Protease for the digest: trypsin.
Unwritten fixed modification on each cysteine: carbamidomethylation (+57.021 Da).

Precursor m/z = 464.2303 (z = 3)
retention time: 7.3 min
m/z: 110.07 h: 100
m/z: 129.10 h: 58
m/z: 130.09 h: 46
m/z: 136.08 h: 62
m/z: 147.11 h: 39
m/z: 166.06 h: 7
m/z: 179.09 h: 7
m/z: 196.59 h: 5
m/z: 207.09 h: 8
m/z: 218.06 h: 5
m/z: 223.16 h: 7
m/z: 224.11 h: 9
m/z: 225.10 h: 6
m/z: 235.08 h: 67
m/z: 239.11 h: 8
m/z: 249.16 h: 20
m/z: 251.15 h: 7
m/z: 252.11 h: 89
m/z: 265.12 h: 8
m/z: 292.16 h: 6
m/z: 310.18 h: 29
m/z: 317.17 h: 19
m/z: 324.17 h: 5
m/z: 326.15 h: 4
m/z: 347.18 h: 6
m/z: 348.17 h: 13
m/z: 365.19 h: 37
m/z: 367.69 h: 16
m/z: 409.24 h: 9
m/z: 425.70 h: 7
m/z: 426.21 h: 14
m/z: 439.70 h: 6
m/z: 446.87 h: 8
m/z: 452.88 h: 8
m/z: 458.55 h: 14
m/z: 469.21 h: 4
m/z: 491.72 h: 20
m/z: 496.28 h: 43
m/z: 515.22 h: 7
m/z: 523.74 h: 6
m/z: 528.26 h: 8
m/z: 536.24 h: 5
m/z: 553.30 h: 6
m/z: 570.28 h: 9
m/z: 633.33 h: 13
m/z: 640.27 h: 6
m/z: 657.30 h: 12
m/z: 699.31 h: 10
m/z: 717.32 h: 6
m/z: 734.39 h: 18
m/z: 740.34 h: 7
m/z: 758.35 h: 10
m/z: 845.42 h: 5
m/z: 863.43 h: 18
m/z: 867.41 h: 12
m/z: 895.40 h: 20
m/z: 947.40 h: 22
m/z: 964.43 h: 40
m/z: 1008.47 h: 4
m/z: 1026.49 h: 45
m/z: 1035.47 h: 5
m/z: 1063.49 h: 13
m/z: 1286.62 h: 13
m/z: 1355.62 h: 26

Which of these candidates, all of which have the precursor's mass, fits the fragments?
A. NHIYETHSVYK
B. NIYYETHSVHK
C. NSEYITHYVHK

Pick A, NHIYETHSVYK. For the b and y ions, the match counts are 17 for A, 1 for B and 1 for C.

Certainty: 99%
Peak annotations: 147.11 (y1 +K), 310.18 (y2 +Y), 409.24 (y3 +V), 496.28 (y4 +S), 633.33 (y5 +H), 317.17 (y5^2), 734.39 (y6 +T), 367.69 (y6^2), 863.43 (y7 +E), 1026.49 (y8 +Y), 426.21 (y10^3 +HI), 252.11 (b2 +NH), 365.19 (b3 +I), 528.26 (b4 +Y), 657.30 (b5 +E), 758.35 (b6 +T), 895.40 (b7 +H), 491.72 (b8^2 +S), 129.10 (y1-18), 130.09 (y1-17), 292.16 (y2-18), 845.42 (y7-18), 1008.47 (y8-18), 235.08 (b2-17), 347.18 (b3-18), 348.17 (b3-17), 640.27 (b5-17), 740.34 (b6-18), 439.70 (b7-17^2), 964.43 (b8-18), 1063.49 (b9-18), 224.11 (a2), 867.41 (a7), 458.55 (p-17^3), 207.09 (internal-HS-18), 223.16 (internal-HI-28), 225.10 (internal-HS), 239.11 (internal-TH), 251.15 (internal-HI), 324.17 (internal-HSV), 326.15 (internal-THS), 110.07 (imm. H), 136.08 (imm. Y)